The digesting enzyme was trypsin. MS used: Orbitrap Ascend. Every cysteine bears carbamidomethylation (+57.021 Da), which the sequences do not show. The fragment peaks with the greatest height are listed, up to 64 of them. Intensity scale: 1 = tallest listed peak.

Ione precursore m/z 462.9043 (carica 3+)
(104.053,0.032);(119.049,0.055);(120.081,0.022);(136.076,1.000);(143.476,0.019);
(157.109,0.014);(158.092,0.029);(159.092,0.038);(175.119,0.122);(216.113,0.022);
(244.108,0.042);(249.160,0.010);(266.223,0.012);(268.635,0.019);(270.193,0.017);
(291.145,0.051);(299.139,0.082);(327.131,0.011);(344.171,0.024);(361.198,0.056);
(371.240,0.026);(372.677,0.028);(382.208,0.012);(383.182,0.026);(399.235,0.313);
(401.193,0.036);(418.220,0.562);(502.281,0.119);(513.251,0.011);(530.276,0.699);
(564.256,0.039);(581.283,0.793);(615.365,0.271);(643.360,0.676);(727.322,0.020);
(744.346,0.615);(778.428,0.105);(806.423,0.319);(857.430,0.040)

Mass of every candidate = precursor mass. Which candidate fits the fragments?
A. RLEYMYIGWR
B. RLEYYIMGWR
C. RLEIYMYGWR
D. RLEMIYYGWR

D fits best. b and y ions matched in the spectrum: 5 for A, 5 for B, 8 for C and 13 for D.

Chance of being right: 99%
Identified fragments:
  175.119 y1
  361.198 y2
  418.220 y3
  581.283 y4
  291.145 y4(2+)
  744.346 y5
  372.677 y5(2+)
  857.430 y6
  270.193 b2
  399.235 b3
  530.276 b4
  643.360 b5
  806.423 b6
  157.109 y1-H2O
  158.092 y1-NH3
  344.171 y2-NH3
  401.193 y3-NH3
  564.256 y4-NH3
  727.322 y5-NH3
  382.208 b3-NH3
  513.251 b4-NH3
  371.240 a3
  502.281 a4
  615.365 a5
  778.428 a6
  216.113 int GW-CO
  244.108 int GW
  299.139 int YY-CO
  327.131 int YY
  104.053 M immonium
  136.076 Y immonium
  159.092 W immonium